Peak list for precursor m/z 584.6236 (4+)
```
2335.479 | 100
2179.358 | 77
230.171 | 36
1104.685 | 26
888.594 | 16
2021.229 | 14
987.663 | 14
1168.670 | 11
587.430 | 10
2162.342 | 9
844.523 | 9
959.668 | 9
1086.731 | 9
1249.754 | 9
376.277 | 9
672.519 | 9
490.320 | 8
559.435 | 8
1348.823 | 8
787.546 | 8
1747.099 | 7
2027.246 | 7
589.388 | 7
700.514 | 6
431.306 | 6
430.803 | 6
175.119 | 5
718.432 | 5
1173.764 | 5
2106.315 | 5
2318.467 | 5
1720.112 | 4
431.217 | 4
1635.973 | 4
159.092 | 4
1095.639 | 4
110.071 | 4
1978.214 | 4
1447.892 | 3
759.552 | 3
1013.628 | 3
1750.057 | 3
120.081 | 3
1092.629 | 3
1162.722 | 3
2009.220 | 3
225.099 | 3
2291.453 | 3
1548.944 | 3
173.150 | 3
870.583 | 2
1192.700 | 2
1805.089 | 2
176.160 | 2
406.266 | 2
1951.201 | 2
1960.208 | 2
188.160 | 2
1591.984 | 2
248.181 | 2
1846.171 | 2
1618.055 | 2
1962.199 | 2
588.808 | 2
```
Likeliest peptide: [TMT6plex]-K[TMT6plex]ISTVVSSK[TMT6plex]EVNK[TMT6plex]
Conf.: 99%
Mods: a TMT 6/10/11-plex tag on the N-terminus, a TMT 6/10/11-plex tag on K1, a TMT 6/10/11-plex tag on K9 and a TMT 6/10/11-plex tag on K13
Elemental formula: C93[13C]16H191N21[15N]4O29
Calculated monoisotopic mass: 2334.4658 Da
Precursor error: -0.2 ppm
Bonds covered: 11 of 12
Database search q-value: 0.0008
Protein match: Signal recognition particle 14 kDa protein (SRP14, P37108)
Organism: Homo sapiens
Observed mass: 2334.465 Da
Residues whose order the peaks leave open: S8-K9
Assignments:
```
2335.479 | 100 = parent
2179.358 | 77 = unassigned
230.171 | 36 = intact tag
1104.685 | 26 = unassigned
888.594 | 16 = b4
2021.229 | 14 = unassigned
987.663 | 14 = b5
1168.670 | 11 = unassigned
587.430 | 10 = b1
2162.342 | 9 = unassigned
844.523 | 9 = unassigned
959.668 | 9 = a5
1086.731 | 9 = b6
1249.754 | 9 = y7
376.277 | 9 = y1
672.519 | 9 = a2
490.320 | 8 = y2
559.435 | 8 = a1
1348.823 | 8 = y8
787.546 | 8 = b3
1747.099 | 7 = b10
2027.246 | 7 = unassigned
589.388 | 7 = y3
700.514 | 6 = b2
431.306 | 6 = unassigned
430.803 | 6 = unassigned
175.119 | 5 = unassigned
718.432 | 5 = y4
1173.764 | 5 = b7
2106.315 | 5 = unassigned
2318.467 | 5 = unassigned
1720.112 | 4 = unassigned
431.217 | 4 = unassigned
1635.973 | 4 = y11
159.092 | 4 = unassigned
1095.639 | 4 = unassigned
110.071 | 4 = unassigned
1978.214 | 4 = unassigned
1447.892 | 3 = y9
759.552 | 3 = a3
1013.628 | 3 = unassigned
1750.057 | 3 = unassigned
120.081 | 3 = unassigned
1092.629 | 3 = unassigned
1162.722 | 3 = y6
2009.220 | 3 = unassigned
225.099 | 3 = unassigned
2291.453 | 3 = unassigned
1548.944 | 3 = y10
173.150 | 3 = unassigned
870.583 | 2 = b4-H2O
1192.700 | 2 = unassigned
1805.089 | 2 = unassigned
176.160 | 2 = unassigned
406.266 | 2 = unassigned
1951.201 | 2 = unassigned
1960.208 | 2 = b12
188.160 | 2 = unassigned
1591.984 | 2 = unassigned
248.181 | 2 = unassigned
1846.171 | 2 = b11
1618.055 | 2 = b9
1962.199 | 2 = unassigned
588.808 | 2 = unassigned
```

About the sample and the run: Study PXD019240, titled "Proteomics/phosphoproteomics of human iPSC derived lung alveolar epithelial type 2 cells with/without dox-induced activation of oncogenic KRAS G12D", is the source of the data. In terms of species, the sample is from Homo sapiens. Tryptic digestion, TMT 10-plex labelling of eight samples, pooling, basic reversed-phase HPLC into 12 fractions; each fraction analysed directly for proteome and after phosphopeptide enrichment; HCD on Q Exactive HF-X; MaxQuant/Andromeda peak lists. Recorded for this sample: strain: iPSC line with NKX2-1 GFP and SFTPC tdTomato reporters; material: iPSC-derived alveolar epithelial type 2 cells; genotype: doxycycline-inducible KRAS G12D in AAVS1; extract: whole proteome; tmt mix: doxycycline vs vehicle. Cleaved with trypsin. The mass spectrometer was Q Exactive HF-X. Fragments with a clear isotope pattern were recalculated as singly charged ions.